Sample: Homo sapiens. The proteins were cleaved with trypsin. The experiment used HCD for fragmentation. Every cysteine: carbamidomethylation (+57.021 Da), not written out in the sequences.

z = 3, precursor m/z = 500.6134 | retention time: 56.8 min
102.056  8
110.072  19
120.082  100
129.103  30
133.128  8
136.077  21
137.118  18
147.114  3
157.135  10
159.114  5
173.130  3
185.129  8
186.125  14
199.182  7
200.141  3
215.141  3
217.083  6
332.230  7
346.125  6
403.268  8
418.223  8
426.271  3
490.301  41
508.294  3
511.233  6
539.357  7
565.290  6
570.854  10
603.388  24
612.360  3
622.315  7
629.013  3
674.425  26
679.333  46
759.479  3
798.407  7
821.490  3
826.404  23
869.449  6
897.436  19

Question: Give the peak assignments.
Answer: y1 +K (147.11), y3 +GK (332.23), y4 +A (403.27), y5 +S (490.30), y6 +I (603.39), y7 +A (674.43), y8 +F (821.49), b4 (418.22), b5 +F (565.29), b6 +G (622.32), b7 +G (679.33), b8 +F (826.40), b9 +A (897.44), y1-H2O (129.10), a8 (798.41), a9 (869.45), int AI-CO (157.14), int AI (185.13), int GK (186.13), immonium F (120.08)

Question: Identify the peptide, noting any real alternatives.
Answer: RGFGFGGFAISAGKK
Confidence in the match: 0.99

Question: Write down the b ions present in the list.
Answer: b4, b5, b6, b7, b8 and b9.

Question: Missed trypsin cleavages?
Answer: The enzyme failed to cut after R1 and K14, giving a count of 2.